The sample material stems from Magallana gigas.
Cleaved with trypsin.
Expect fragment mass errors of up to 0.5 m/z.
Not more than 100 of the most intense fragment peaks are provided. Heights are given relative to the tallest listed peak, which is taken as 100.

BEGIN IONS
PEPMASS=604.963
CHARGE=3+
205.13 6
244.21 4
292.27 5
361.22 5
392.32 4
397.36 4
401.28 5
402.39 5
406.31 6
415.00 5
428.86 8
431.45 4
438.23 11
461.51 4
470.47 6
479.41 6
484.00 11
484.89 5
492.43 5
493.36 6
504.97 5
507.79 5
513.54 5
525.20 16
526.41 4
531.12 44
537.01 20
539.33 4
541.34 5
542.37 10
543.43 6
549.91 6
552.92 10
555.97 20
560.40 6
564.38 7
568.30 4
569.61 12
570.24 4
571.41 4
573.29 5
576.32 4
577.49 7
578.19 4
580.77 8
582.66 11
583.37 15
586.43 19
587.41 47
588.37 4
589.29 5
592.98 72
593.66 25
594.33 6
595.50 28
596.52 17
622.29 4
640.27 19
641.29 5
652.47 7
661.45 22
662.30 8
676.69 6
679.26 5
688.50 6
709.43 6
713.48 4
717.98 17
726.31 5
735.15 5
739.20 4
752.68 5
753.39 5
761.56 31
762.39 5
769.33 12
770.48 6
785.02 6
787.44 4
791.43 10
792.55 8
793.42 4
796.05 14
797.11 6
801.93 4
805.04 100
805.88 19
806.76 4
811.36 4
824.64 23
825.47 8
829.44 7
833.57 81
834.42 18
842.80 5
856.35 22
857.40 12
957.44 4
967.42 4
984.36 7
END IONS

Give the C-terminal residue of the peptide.
K = lysine.

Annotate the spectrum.
| m/z | ion |
|---|---|
| 205.13 | b2 |
| 438.23 | y3 |
| 531.12 | y14-H2O(3+) |
| 537.01 | y14(3+) |
| 542.37 | y9(2+) |
| 555.97 | y15(3+) |
| 587.41 | b11(2+) |
| 592.98 | y10(2+) |
| 640.27 | y5 |
| 641.29 | y5 13C |
| 661.45 | y11(2+) |
| 717.98 | y12(2+) |
| 761.56 | y13(2+) |
| 769.33 | y6 |
| 770.48 | y6 13C |
| 796.05 | y14-H2O(2+) |
| 805.04 | y14(2+) |
| 829.44 | b8 |
| 833.57 | y15(2+) |
| 856.35 | y7 |
| 857.40 | y7 13C |
| 957.44 | b9 |
| 984.36 | y8 |

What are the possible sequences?
FGSSLHTVQSESDYKK, very high, 99%

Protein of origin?
MACPF domain-containing protein (A0A8W8IH43), residues 139 to 154; it is shared, with other genes numbering 1.

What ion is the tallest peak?
The signal at m/z 805.04 corresponds to y14(2+), namely the last 14 residues (SSLHTVQSESDYKK), charge 2+.